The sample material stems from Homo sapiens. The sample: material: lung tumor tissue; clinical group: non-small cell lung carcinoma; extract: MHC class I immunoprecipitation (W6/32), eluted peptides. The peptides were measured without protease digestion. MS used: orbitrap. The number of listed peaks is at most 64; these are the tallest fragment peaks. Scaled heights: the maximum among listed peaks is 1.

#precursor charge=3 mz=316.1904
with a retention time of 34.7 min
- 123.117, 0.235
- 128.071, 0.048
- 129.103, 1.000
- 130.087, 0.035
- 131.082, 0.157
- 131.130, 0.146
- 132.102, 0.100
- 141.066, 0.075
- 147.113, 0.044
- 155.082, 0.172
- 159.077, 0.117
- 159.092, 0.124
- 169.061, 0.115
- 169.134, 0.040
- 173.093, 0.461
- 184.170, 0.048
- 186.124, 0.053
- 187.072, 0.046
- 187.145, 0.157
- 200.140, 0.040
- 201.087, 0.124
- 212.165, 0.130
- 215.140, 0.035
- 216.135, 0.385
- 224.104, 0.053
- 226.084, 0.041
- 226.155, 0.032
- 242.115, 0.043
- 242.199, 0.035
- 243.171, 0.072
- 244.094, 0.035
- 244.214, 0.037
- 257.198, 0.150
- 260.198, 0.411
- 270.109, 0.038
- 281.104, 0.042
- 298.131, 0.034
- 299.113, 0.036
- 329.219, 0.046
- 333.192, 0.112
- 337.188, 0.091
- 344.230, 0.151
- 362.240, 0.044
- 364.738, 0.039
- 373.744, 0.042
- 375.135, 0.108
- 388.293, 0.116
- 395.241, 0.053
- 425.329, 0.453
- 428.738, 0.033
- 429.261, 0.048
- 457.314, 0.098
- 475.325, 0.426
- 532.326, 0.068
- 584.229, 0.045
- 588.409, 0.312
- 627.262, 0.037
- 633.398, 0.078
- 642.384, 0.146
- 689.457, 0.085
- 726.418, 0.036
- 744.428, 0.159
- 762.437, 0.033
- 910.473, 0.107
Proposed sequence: AEGTLSKKL
Match confidence: almost certain
Other possibilities: -
Modifications: none
Formula: C41H75N11O14
Calculated monoisotopic mass: 945.5495 Da
Error: -0.1 ppm
Explained intensity: 32%
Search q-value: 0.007
Source protein: RNA-binding protein 34 (RBM34, P42696)
Position in protein: 222-230
Taxon: Homo sapiens
Residues the ladder does not order: A1-E2
Assignments:
132.102 y1
260.198 y2
388.293 y3
475.325 y4
588.409 y5
689.457 y6
373.744 y7++
201.087 b2
243.171 y2-NH3
457.314 y4-H2O
364.738 y7-H2O++
429.261 y8-H2O++
173.093 a2
329.219 int. LSK
344.230 int. SKK